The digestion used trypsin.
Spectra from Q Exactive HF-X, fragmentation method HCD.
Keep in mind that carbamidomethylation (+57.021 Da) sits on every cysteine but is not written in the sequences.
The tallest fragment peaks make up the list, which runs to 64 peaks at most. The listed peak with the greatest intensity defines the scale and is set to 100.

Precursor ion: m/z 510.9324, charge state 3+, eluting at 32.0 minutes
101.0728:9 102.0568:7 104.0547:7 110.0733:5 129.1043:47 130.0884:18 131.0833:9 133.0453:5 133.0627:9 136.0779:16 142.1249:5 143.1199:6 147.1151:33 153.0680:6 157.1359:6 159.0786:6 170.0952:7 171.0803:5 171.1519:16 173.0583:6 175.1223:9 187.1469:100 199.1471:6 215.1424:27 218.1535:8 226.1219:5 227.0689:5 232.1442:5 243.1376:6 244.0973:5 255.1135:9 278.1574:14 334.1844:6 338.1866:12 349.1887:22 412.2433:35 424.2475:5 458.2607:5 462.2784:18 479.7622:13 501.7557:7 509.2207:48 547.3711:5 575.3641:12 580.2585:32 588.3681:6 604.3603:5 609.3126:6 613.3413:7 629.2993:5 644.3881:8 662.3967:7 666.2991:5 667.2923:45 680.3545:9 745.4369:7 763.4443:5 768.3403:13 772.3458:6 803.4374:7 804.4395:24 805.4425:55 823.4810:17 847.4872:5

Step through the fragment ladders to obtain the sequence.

Since the precursor at m/z 510.9324 has charge 3+, its neutral mass is 1529.775 Da.

y ladder from the C-terminus, baseline water + proton = 19.018:
y1 175.1223: +156.1045 = R
y3 349.1887: +174.0664 = maybe S + S
y4 509.2207: +160.0320 = C(+57.02)
y5 580.2585: +71.0378 = A
y6 667.2923: +87.0338 = S
y7 768.3403: +101.0480 = T
From the last y ion up to MH+: 762.44 = a gap of unknown composition

With a proton (1.007) as the starting point, the b ladder from the N-terminus reads:
b ion 462.2784: +461.2711 = a gap of unknown composition
b ion 575.3641: +113.0857 = L/I
b ion 662.3967: +87.0326 = S
b ion 763.4443: +101.0476 = T

Partial sequence: [gap 461.2711]LSTTSAC[gap 174.0664]R. L stands for leucine or isoleucine, which have the same mass.

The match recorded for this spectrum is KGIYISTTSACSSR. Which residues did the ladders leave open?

KGIY weighs 461.264, for the gap of 461.2711.
SS weighs 174.064, for the gap of 174.0664.
The whole peptide comes to 1529.751 Da, against 1529.775 measured.

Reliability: 99%
Fragment matches:
509.2207,y4
667.2923,y6
580.2585,y5
349.1887,y3
462.2784,b4
136.0779,immonium Y
768.3403,y7
575.3641,b5
175.1223,y1
255.1135,y4 2+
644.3881,b6-H2O
745.4369,b7-H2O
662.3967,b6
763.4443,b7
547.3711,a5
133.0453,immonium C(cam)